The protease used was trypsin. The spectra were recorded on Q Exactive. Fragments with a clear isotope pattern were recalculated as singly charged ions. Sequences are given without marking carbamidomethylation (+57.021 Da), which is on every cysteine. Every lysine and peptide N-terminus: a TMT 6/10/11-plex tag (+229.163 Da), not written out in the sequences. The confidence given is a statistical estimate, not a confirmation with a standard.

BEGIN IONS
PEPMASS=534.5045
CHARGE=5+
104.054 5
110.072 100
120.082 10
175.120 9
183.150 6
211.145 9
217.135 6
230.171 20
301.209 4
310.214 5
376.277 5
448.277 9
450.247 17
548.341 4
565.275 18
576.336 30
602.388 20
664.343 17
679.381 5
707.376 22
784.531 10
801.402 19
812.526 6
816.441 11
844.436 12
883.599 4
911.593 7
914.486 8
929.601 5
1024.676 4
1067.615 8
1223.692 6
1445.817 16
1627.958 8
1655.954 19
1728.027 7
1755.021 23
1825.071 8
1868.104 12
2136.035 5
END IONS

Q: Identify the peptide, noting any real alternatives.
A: AFQMHPFKPLVLHVDFQR
How sure: 99%

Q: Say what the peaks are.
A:
* 104.054 = imm. M
* 110.072 = imm. H
* 120.082 = imm. F
* 175.120 = y1
* 183.150 = int PL-28
* 211.145 = int PL
* 230.171 = cleaved tag
* 301.209 = b1
* 310.214 = int PLV
* 448.277 = b2
* 450.247 = y3
* 548.341 = a3
* 565.275 = y4
* 576.336 = b3
* 602.388 = int PFK
* 664.343 = y5
* 679.381 = a4
* 707.376 = b4
* 801.402 = y6
* 812.526 = int PFKPL
* 816.441 = a5
* 844.436 = b5
* 911.593 = int PFKPLV
* 914.486 = y7
* 1223.692 = y10
* 1445.817 = b8
* 1627.958 = a10
* 1655.954 = b10
* 1728.027 = y12
* 1755.021 = b11
* 1825.071 = y13
* 1868.104 = b12

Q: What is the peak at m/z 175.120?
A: Peak m/z 175.120 -> y1: the last residue (R), charge 1+.

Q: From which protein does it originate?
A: Large ribosomal subunit protein bL25 (rplY, Q0KEP9), residues 75 to 92.

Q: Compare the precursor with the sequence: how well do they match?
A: The theoretical m/z is 534.5048, which gives an error of -0.6 ppm.